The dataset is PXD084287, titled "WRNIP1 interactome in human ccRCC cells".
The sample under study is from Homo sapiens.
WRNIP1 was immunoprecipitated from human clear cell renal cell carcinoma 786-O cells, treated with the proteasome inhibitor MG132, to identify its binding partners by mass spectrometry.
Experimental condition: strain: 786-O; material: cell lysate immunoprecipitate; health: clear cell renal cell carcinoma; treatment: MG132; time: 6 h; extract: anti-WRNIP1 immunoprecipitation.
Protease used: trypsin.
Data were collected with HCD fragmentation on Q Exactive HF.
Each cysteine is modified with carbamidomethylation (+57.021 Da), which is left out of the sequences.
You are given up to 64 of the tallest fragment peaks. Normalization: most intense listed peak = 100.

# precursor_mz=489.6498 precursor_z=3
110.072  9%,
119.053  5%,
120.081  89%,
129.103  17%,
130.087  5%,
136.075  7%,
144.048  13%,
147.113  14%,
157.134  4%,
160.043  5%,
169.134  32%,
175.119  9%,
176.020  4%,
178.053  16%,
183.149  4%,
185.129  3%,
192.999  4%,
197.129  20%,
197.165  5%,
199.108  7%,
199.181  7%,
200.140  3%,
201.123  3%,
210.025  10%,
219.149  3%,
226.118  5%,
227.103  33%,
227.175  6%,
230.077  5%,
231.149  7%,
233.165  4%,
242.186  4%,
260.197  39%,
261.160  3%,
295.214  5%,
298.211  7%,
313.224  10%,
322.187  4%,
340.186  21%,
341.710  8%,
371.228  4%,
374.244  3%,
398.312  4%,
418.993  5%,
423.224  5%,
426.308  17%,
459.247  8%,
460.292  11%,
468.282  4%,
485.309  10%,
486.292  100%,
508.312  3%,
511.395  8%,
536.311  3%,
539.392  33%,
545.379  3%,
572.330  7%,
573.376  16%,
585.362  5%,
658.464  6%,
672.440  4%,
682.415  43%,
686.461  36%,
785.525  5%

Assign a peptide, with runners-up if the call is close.
KAIIIFVPVPQ[Deamidated]LK (almost certain)

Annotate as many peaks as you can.
120.08 is immonium F, 129.10 is y1-H2O, 130.09 is y1-NH3, 147.11 is y1, 157.13 is internal AI-CO, 169.13 is internal VP-CO, 185.13 is internal AI, 197.13 is internal VP, 199.11 is internal PQ[Deamidated]-CO, 199.18 is internal II-CO, 200.14 is b2, 227.10 is internal PQ[Deamidated], 227.18 is internal II, 233.17 is internal IF-CO, 242.19 is y2-H2O, 260.20 is y2, 261.16 is internal IF, 295.21 is b3-H2O, 298.21 is internal AII, 313.22 is b3, 340.19 is internal PQ[Deamidated]L, 341.71 is y6 2+, 371.23 is y3-H2O, 374.24 is internal IIF, 398.31 is a4, 423.22 is internal PVPQ[Deamidated], 426.31 is b4, 468.28 is y4-H2O, 486.29 is y4, 511.40 is a5, 536.31 is internal PVPQ[Deamidated]L, 539.39 is b5, 585.36 is y5, 658.46 is a6, 682.42 is y6, 686.46 is b6, 785.53 is b7

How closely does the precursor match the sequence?
theoretical_mz=489.6497; error=+0.2 ppm.

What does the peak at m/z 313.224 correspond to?
Assignment for m/z 313.224: b3, i.e. the first 3 residues (KAI), charge 1+.

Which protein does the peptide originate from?
Small ribosomal subunit protein eS7 (RPS7, P62081), residues 58 to 70.

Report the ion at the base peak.
The signal at m/z 486.292 is annotated y4: the last 4 residues (PQLK), charge 1+.